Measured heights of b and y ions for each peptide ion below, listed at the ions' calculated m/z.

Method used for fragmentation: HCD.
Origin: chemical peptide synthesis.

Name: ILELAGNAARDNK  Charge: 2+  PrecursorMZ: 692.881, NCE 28
147.11 = 11 = y1+
227.18 = 71 = b2+
261.16 = 46 = y2+
356.22 = 100 = b3+
376.18 = 6 = y3+
423.21 = 2 = y8++
458.73 = 7 = y9++
469.30 = 20 = b4+
515.28 = 38 = y10++
532.28 = 9 = y4+
540.34 = 13 = b5+
579.80 = 81 = y11++
597.36 = 2 = b6+
603.32 = 14 = y5+
636.34 = 53 = y12++
674.36 = 14 = y6+
711.40 = 2 = b7+
782.44 = 4 = b8+
788.40 = 18 = y7+
845.42 = 97 = y8+
916.46 = 84 = y9+
1009.58 = 4 = b10+
1029.54 = 38 = y10+
1124.61 = 29 = b11+
1158.59 = 42 = y11+
1238.65 = 5 = b12+
1271.67 = 2 = y12+

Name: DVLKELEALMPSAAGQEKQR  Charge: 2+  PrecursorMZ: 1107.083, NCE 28
175.12 = 6 = y1+
215.10 = 5 = b2+
303.18 = 3 = y2+
328.19 = 4 = b3+
431.27 = 5 = y3+
456.28 = 2 = b4+
560.32 = 2 = y4+
585.32 = 13 = b5+
698.41 = 12 = b6+
745.40 = 6 = y6+
816.43 = 7 = y7+
827.45 = 12 = b7+
879.45 = 2 = y16++
887.47 = 3 = y8+
898.49 = 13 = b8+
943.49 = 11 = y17++
974.50 = 4 = y9+
1000.04 = 7 = y18++
1011.57 = 22 = b9+
1049.57 = 9 = y19++
1071.55 = 100 = y10+
1142.61 = 32 = b10+
1202.59 = 36 = y11+
1315.68 = 14 = y12+
1386.72 = 10 = y13+
1515.76 = 5 = y14+

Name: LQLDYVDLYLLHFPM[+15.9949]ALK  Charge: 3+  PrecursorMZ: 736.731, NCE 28
147.11 = 7 = y1+
242.15 = 68 = b2+
355.23 = 7 = b3+
470.26 = 7 = b4+
575.32 = 10 = y5+
681.39 = 7 = y11++
722.39 = 7 = y6+
738.90 = 17 = y12++
788.43 = 22 = y13++
859.45 = 16 = y7+
869.97 = 20 = y14++
927.48 = 41 = y15++
984.02 = 100 = y16++
1048.05 = 10 = y17++

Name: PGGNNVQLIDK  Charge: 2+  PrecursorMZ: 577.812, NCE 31
147.11 = 56 = y1+
155.08 = 36 = b2+
212.10 = 17 = b3+
262.14 = 100 = y2+
326.15 = 20 = b4+
375.22 = 38 = y3+
440.19 = 11 = b5+
488.31 = 31 = y4+
529.29 = 5 = y10++
539.26 = 31 = b6+
616.37 = 32 = y5+
667.32 = 26 = b7+
715.43 = 20 = y6+
780.40 = 33 = b8+
829.48 = 16 = y7+
893.48 = 22 = b9+
943.52 = 10 = y8+
1000.54 = 31 = y9+
1008.51 = 20 = b10+
1057.56 = 80 = y10+

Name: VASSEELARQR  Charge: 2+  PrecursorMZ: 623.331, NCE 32
171.11 = 67 = b2+
175.12 = 92 = y1+
258.14 = 14 = b3+
303.18 = 32 = y2+
322.20 = 43 = y5++
386.72 = 69 = y6++
451.25 = 16 = y7++
494.76 = 16 = y8++
538.28 = 96 = y9++
573.80 = 100 = y10++
643.40 = 19 = y5+
772.44 = 16 = y6+
943.48 = 21 = b9+
1071.54 = 38 = b10+
1075.55 = 21 = y9+

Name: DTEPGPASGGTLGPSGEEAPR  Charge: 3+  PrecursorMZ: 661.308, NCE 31
175.12 = 35 = y1+
217.08 = 28 = b2+
272.17 = 28 = y2+
343.21 = 21 = y3+
346.12 = 8 = b3+
421.70 = 75 = y8++
450.21 = 33 = y9++
472.25 = 24 = y4+
601.29 = 19 = y5+
658.32 = 50 = y6+
741.86 = 15 = y16++
745.35 = 45 = y7+
818.90 = 51 = y18++
842.40 = 92 = y8+
899.42 = 100 = y9+
1012.51 = 9 = y10+

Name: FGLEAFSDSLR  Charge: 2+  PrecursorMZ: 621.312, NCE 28
175.12 = 5 = y1+
205.10 = 36 = b2+
288.20 = 2 = y2+
318.18 = 32 = b3+
362.68 = 1 = y6++
375.24 = 13 = y3+
398.20 = 1 = y7++
447.22 = 22 = b4+
462.72 = 1 = y8++
490.26 = 22 = y4+
518.26 = 14 = b5+
519.27 = 12 = y9++
547.78 = 1 = y10++
577.29 = 55 = y5+
665.33 = 4 = b6+
724.36 = 86 = y6+
752.36 = 1 = b7+
795.40 = 100 = y7+
867.39 = 1 = b8+
924.44 = 66 = y8+
954.42 = 1 = b9+
1037.53 = 9 = y9+
1094.55 = 16 = y10+

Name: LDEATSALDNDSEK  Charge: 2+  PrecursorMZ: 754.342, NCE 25
147.11 = 8 = y1+
229.12 = 57 = b2+
358.16 = 37 = b3+
363.19 = 7 = y3+
429.20 = 32 = b4+
530.25 = 15 = b5+
592.26 = 14 = y5+
617.28 = 8 = b6+
640.29 = 13 = y12++
688.31 = 13 = b7+
707.28 = 50 = y6+
820.37 = 63 = y7+
891.41 = 57 = y8+
978.44 = 100 = y9+
1079.49 = 90 = y10+
1150.52 = 35 = y11+
1279.56 = 15 = y12+
1394.59 = 5 = y13+

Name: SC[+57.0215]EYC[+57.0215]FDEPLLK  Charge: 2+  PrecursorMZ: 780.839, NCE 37
147.11 = 20 = y1+
248.07 = 73 = b2+
260.20 = 45 = y2+
373.28 = 8 = y3+
377.11 = 40 = b3+
470.33 = 100 = y4+
540.18 = 4 = b4+
599.38 = 17 = y5+
714.40 = 16 = y6+
861.47 = 15 = y7+
1021.50 = 19 = y8+
1184.57 = 11 = y9+
1313.61 = 5 = y10+

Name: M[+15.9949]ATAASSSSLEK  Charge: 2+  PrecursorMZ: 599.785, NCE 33
147.11 = 11 = y1+
219.08 = 100 = b2+
276.16 = 16 = y2+
320.13 = 21 = b3+
369.19 = 1 = y7++
389.24 = 12 = y3+
391.16 = 6 = b4+
462.20 = 4 = b5+
476.27 = 15 = y4+
549.23 = 1 = b6+
563.30 = 16 = y5+
650.34 = 23 = y6+
737.37 = 64 = y7+
808.40 = 69 = y8+
879.44 = 71 = y9+
980.49 = 66 = y10+
1051.53 = 13 = y11+

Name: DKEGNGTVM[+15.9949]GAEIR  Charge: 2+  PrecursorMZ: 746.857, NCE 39
175.12 = 74 = y1+
244.13 = 47 = b2+
288.20 = 100 = y2+
373.17 = 47 = b3+
417.25 = 14 = y3+
430.19 = 15 = b4+
488.28 = 13 = y4+
545.30 = 58 = y5+
689.34 = 5 = y13++
692.34 = 21 = y6+
791.41 = 13 = y7+
892.46 = 10 = y8+
949.48 = 17 = y9+
1063.52 = 5 = y10+
1120.54 = 17 = y11+
1249.58 = 10 = y12+

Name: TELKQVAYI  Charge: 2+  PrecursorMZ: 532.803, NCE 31
132.10 = 68 = y1+
231.10 = 60 = b2+
295.17 = 92 = y2+
344.18 = 12 = b3+
350.21 = 11 = b6++
361.22 = 4 = y6++
385.72 = 10 = b7++
472.28 = 7 = b4+
600.34 = 28 = b5+
699.40 = 40 = b6+
721.42 = 13 = y6+
770.44 = 100 = b7+
834.51 = 18 = y7+
933.50 = 28 = b8+

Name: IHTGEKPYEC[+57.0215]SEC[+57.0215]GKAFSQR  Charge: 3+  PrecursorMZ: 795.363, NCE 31
175.12 = 12 = y1+
251.15 = 100 = b2+
352.20 = 17 = b3+
477.23 = 14 = y8++
537.28 = 17 = y4+
608.32 = 19 = y5+
665.29 = 10 = y11++
793.43 = 20 = y7+
859.87 = 40 = y14++
923.91 = 14 = y15++
924.41 = 26 = b16++
953.46 = 16 = y8+
1016.95 = 22 = y17++
1067.47 = 66 = y18++